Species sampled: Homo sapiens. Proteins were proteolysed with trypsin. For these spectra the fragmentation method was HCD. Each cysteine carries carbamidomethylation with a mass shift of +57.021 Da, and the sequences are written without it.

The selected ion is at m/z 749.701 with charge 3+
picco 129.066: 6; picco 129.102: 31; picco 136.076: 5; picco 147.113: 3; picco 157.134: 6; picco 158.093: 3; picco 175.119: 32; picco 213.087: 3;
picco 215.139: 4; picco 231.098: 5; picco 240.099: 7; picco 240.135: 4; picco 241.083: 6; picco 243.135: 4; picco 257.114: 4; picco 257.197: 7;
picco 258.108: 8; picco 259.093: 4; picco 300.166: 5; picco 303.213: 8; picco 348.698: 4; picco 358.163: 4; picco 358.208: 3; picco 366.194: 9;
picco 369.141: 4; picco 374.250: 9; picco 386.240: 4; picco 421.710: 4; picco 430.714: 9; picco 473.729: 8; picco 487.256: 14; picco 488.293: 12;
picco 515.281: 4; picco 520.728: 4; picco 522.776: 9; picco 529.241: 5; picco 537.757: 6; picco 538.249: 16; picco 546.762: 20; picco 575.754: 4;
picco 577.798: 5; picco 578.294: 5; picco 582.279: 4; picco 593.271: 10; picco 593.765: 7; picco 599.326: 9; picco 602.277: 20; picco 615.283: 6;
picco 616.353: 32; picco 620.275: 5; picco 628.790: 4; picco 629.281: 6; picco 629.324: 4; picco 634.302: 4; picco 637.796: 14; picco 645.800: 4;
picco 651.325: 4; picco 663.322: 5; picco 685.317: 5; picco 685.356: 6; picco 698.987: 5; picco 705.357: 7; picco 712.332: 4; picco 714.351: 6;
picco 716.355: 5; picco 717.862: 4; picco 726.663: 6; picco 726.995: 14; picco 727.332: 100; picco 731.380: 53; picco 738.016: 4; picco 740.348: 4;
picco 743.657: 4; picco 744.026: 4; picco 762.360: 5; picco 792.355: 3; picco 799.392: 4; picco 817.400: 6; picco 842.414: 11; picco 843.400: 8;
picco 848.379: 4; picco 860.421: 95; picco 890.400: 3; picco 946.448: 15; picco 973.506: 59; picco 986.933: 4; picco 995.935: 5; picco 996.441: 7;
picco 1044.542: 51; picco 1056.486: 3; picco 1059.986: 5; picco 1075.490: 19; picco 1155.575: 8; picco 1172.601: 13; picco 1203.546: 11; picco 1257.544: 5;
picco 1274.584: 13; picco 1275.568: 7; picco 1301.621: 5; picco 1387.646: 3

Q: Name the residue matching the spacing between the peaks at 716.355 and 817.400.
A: The separation is 101.045, consistent with threonine (T) at residue mass 101.048.

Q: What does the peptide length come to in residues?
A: Peptide length = 19 residues.

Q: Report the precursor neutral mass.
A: Neutral mass = 3 × (m/z − 1.00728) = 2246.081 Da.

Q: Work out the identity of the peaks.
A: 175.12 [y1]; 303.21 [y2]; 374.25 [y3]; 488.29 [y4]; 616.35 [y5]; 731.38 [y6]; 366.19 [y6++]; 860.42 [y7]; 430.71 [y7++]; 973.51 [y8]; 487.26 [y8++]; 1044.54 [y9]; 522.78 [y9++]; 1172.60 [y10]; 651.33 [y11++]; 257.20 [b2]; 129.10 [b2++]; 386.24 [b3]; 515.28 [b4]; 629.32 [b5]; 716.36 [b6]; 817.40 [b7]; 946.45 [b8]; 473.73 [b8++]; 1075.49 [b9]; 538.25 [b9++]; 1203.55 [b10]; 602.28 [b10++]; 1274.58 [b11]; 637.80 [b11++]; 158.09 [y1-NH3]; 599.33 [y5-NH3]; 300.17 [y5-NH3++]; 714.35 [y6-NH3]; 842.41 [y7-H2O]; 843.40 [y7-NH3]; 421.71 [y7-H2O++]; 1155.58 [y10-NH3]; 577.80 [y10-H2O++]; 578.29 [y10-NH3++]; 799.39 [b7-H2O]; 529.24 [b9-H2O++]; 593.27 [b10-H2O++]; 593.77 [b10-NH3++]; 628.79 [b11-H2O++]; 629.28 [b11-NH3++]; 744.03 [p-NH3+++]; 213.09 [internal TE-H2O]; 215.14 [internal LE-CO]; 231.10 [internal TE]; 240.10 [internal EQ-H2O]; 241.08 [internal EE-H2O]; 243.14 [internal LE]; 258.11 [internal EQ]; 259.09 [internal EE]; 358.16 [internal LED]

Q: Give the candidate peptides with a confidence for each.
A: KKEENSTEEQALEDQNAKR
Match confidence: very strong